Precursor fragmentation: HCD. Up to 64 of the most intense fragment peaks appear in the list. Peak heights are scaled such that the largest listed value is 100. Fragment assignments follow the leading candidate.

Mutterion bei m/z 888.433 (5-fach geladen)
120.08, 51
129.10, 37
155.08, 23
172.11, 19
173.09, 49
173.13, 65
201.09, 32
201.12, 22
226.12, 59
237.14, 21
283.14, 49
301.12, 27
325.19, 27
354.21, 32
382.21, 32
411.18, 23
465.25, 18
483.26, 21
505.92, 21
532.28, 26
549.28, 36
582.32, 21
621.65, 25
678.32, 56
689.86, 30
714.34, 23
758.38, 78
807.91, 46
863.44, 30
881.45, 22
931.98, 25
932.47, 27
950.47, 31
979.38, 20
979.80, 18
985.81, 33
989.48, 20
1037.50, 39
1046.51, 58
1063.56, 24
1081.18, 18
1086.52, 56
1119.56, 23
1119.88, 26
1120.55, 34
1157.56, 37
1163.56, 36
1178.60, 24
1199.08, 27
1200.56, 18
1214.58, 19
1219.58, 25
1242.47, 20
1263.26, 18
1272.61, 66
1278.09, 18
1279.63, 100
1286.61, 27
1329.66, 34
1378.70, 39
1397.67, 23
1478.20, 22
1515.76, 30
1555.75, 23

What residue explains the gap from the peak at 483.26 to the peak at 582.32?
The distance between the peaks is 99.06, which fits the residue mass of valine (V), 99.07.

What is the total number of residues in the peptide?
The peptide is 40 residues long.

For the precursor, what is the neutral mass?
Applying (m/z − 1.00728) × 5 yields 4437.129 Da.

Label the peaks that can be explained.
y4 (549.28) | y5 (678.32) | y7 (863.44) | y8 (950.47) | y9 (1063.56) | y9++ (532.28) | y11 (1279.63) | y12 (1378.70) | y12++ (689.86) | y13 (1515.76) | y13++ (758.38) | y13+++ (505.92) | y14++ (807.91) | y15++ (881.45) | y16++ (931.98) | y16+++ (621.65) | y17++ (989.48) | y18++ (1046.51) | y20++ (1163.56) | y21++ (1199.08) | y22++ (1272.61) | y24++ (1397.67) | y27++ (1555.75) | y27+++ (1037.50) | y28+++ (1086.52) | y30+++ (1157.56) | y32+++ (1219.58) | b2 (201.12) | b5 (483.26) | b6 (582.32) | y8-H2O (932.47) | b5-H2O (465.25) | a2 (173.13) | int. GP (155.08) | int. AE-CO (173.09) | int. AE (201.09) | int. PQ (226.12) | int. VH (237.14) | int. GPQ (283.14) | int. GEN (301.12) | int. PQV (325.19) | int. GPQV (382.21) | int. C(cam)HI (411.18) | F immonium (120.08)

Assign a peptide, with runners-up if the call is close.
SLGPQVAEGENVFGVC(cam)HIFASFNDTFVHVTDLSGKETIC(cam)R (high)

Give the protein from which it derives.
Small ribosomal subunit protein uS11 (RPS14, P62263), residues 16 to 55.

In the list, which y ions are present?
y4, y5, y7, y8, y9, y11, y12, y13, y14, y15, y16, y17, y18, y20, y21, y22, y24, y27, y28, y30 and y32.

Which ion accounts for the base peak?
You are looking at y11 at m/z 1279.63, which corresponds to the last 11 residues (TDLSGKETICR), charge 1+.